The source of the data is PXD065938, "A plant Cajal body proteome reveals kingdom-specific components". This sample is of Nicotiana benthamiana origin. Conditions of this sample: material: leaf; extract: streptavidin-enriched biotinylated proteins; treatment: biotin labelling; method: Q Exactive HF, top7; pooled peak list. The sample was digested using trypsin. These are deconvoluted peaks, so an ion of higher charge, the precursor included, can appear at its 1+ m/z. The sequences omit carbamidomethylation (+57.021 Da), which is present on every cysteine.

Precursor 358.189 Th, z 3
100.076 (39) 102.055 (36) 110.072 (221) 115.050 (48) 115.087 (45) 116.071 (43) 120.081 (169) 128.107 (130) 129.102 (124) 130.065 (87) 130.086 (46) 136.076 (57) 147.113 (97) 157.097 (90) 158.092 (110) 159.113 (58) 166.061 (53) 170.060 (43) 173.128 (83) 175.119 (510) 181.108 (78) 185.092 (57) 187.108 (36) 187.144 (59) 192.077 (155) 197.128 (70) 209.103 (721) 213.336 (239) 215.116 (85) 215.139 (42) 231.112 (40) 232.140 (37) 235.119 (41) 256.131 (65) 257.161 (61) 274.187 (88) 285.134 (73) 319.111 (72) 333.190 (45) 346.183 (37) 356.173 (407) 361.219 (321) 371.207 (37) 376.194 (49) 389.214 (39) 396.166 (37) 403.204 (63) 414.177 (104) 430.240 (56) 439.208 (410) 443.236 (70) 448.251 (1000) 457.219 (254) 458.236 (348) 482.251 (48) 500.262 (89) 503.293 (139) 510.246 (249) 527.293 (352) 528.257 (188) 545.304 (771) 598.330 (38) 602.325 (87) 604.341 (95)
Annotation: y4 = 448.25, y5 = 545.30, b2 = 209.10, y1 = 175.12, b4-H2O = 439.21, b3 = 356.17, y5-H2O = 527.29, y3 = 361.22, b4 = 457.22, b5-H2O = 510.25, Imm-H = 110.07, b5 = 528.26, Imm-F = 120.08, y1-NH3 = 158.09, int(PS-CO) = 157.10, a5 = 500.26, y2 = 274.19, a2 = 181.11, int(HF) = 285.13, int(APS) = 256.13, y2-NH3 = 257.16, int(SV-CO) = 159.11, int(PS) = 185.09, y4-H2O = 430.24, y6-H2O = 598.33, int(SV) = 187.11
Top candidate: AHFTAPSSVR, 99%
Monoisotopic mass: 1071.5461 Da; Observed mass: 1071.545 Da; Residues whose order the peaks leave open: A1-H2